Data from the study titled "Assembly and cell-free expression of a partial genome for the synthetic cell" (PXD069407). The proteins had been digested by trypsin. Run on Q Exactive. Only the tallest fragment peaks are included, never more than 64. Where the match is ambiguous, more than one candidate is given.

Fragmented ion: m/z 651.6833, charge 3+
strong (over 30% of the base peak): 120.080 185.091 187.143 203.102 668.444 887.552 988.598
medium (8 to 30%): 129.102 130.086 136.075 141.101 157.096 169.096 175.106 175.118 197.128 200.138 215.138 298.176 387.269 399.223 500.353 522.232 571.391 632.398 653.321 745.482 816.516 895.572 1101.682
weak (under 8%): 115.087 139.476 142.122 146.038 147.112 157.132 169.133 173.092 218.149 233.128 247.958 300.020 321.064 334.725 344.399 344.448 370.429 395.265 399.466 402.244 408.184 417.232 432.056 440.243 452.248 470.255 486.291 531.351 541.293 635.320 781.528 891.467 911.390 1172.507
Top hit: LTIC[Cysteinyl]TPYFNLPAILVR
Match probability: 0.80
Next best: n/a
Precursor neutral mass: 1952.028 Da
Ion assignments:
* 175.118 = y1
* 387.269 = y3
* 500.353 = y4
* 571.391 = y5
* 668.444 = y6
* 334.725 = y6(2+)
* 781.528 = y7
* 895.572 = y8
* 215.138 = b2
* 911.390 = b7
* 1172.507 = b9
* 197.128 = b2-H2O
* 187.143 = a2
* 141.101 = int. PA-CO
* 169.096 = int. PA
* 395.265 = int. LPAI
* 522.232 = int. PYFN
* 635.320 = int. PYFNL
* 120.080 = F immonium
* 136.075 = Y immonium